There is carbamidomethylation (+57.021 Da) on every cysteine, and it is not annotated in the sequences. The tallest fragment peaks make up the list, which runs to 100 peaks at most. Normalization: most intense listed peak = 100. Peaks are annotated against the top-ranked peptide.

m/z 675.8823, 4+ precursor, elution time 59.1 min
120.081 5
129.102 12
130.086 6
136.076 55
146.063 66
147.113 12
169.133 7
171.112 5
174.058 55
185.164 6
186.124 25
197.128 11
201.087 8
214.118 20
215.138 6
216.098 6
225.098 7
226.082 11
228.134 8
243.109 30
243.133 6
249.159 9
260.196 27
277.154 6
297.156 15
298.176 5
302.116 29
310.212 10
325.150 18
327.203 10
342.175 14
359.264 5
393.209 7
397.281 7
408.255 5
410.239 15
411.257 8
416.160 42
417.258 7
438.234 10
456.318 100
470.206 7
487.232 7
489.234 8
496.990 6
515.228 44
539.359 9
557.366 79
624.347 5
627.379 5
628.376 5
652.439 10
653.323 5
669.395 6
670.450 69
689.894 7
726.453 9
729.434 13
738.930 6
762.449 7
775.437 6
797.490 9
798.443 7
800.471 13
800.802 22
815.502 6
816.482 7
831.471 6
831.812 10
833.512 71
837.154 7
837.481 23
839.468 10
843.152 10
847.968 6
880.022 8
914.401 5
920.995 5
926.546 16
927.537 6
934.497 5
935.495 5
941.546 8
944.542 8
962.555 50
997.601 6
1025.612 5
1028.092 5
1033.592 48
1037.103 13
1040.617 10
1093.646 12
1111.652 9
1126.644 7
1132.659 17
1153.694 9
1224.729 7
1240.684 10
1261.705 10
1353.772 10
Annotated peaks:
147.11: y1
260.20: y2
359.26: y3
456.32: y4
557.37: y5
670.45: y6
833.51: y7
417.26: y7²⁺
962.56: y8
1033.59: y9
1132.66: y10
1261.71: y11
880.02: y16²⁺
1037.10: y19²⁺
1093.65: y20²⁺
729.43: y20³⁺
762.45: y21³⁺
800.47: y22³⁺
843.15: y23³⁺
174.06: b1
302.12: b2
416.16: b3
515.23: b4
934.50: b17²⁺
129.10: y1-H2O
130.09: y1-NH3
539.36: y5-H2O
652.44: y6-H2O
815.50: y7-H2O
816.48: y7-NH3
408.26: y7-H2O²⁺
944.54: y8-H2O
1028.09: y19-H2O²⁺
146.06: a1
487.23: a4
169.13: internal PV-CO
171.11: internal VA
186.12: internal KG
197.13: internal PV
201.09: internal AE
214.12: internal NV
215.14: internal LT
216.10: internal NT
228.13: internal IN
243.11: internal QN
243.13: internal LE
249.16: internal YL-CO
277.15: internal YL
298.18: internal TPV
310.21: internal PVL
327.20: internal NVI
342.18: internal QNV
411.26: internal LTPV
136.08: Imm-Y
800.80: y22³⁺ M+1
What it could be:
- [Acetyl]-MQNVINTVKGKALEVAEYLTPVLK (0.99)
Modified residues: acetylation on the N-terminus
Monoisotopic mass: 2699.4932 Da
Error: +2.6 ppm
Intensity explained: 76%
Cleavages seen: 17 of 23
Protein's organism: Homo sapiens
Neutral mass: 2699.500 Da
Order not shown by the fragments: N6-V8, K9-L13

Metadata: The sample is from Homo sapiens. Protease for the digest: trypsin. Dissociation method: HCD.